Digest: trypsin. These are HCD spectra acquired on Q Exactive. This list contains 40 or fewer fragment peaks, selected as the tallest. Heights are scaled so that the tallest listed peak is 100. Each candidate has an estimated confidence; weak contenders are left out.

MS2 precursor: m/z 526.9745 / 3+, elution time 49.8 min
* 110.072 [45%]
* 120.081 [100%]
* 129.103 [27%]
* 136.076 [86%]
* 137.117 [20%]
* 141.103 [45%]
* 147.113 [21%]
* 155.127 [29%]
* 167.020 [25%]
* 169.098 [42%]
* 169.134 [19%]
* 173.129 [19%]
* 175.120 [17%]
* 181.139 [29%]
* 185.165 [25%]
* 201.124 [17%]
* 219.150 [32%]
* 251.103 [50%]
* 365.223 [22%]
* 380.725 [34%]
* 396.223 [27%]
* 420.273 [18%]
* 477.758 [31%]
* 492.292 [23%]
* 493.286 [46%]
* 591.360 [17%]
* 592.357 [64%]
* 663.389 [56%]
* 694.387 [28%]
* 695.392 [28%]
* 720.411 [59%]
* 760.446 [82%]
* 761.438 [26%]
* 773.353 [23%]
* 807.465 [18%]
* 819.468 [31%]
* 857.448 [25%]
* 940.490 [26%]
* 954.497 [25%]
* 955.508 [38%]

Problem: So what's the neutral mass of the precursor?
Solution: 1577.902 Da = 3 × (m/z − 1.00728).

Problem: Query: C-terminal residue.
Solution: Arginine, symbol R.

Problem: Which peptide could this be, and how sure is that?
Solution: IVAHAVEVPAVQSPR(+6.02) (confidence 99%)

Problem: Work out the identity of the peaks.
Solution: 110.07 -> immonium H | 181.14 -> y1 | 185.17 -> a2 | 365.22 -> y3 | 380.73 -> y7^2 | 396.22 -> PAVQ internal | 492.29 -> b5 | 493.29 -> y4 | 591.36 -> b6 | 592.36 -> y5 | 663.39 -> y6 | 720.41 -> b7 | 760.45 -> y7 | 819.47 -> b8